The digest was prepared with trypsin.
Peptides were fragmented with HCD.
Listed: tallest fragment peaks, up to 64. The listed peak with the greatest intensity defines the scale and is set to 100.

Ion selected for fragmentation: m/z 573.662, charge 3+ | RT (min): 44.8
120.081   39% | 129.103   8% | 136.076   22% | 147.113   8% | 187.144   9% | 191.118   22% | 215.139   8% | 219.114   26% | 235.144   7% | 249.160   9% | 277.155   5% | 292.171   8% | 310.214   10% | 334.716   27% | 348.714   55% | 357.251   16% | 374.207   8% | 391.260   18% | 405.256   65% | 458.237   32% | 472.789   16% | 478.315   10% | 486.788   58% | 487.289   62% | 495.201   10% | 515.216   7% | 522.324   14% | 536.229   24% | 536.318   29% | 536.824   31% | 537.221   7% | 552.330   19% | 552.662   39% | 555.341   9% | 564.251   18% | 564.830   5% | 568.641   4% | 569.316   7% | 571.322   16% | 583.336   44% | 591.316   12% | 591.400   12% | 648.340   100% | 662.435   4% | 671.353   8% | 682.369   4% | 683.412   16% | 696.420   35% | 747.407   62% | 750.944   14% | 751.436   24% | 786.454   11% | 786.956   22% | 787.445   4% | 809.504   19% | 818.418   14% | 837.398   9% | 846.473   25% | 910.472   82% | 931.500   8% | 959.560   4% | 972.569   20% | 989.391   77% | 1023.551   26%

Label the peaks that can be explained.
648.340 y6, 910.472 y8, 405.256 b7^2, 487.289 b8^2 13C, 747.407 y7, 486.788 b8^2, 348.714 b6^2, 583.336 b5, 120.081 immonium F, 696.420 b6, 536.824 b9^2 13C, 536.318 b9^2, 219.114 b2, 1023.551 y9, 846.473 y8-CH4SO, 191.118 a2, 136.076 immonium Y, 972.569 b8, 552.330 p-CH4SO^3, 809.504 b7, 683.412 y7-CH4SO, 357.251 y3, 591.316 y5, 786.454 y14^2, 478.315 internal-KVHI, 555.341 a5, 249.160 internal-LY-CO, 147.113 y1, 374.207 y7^2, 292.171 b5^2, 129.103 y1-H2O, 564.830 b10^2, 277.155 internal-LY, 959.560 y9-CH4SO

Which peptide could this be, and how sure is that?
{"FAKVHILYVGSM[+15.9949]PLK": "99%"}

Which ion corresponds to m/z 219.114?
The m/z 219.114 peak is b2, meaning the first 2 residues (FA), charge 1+.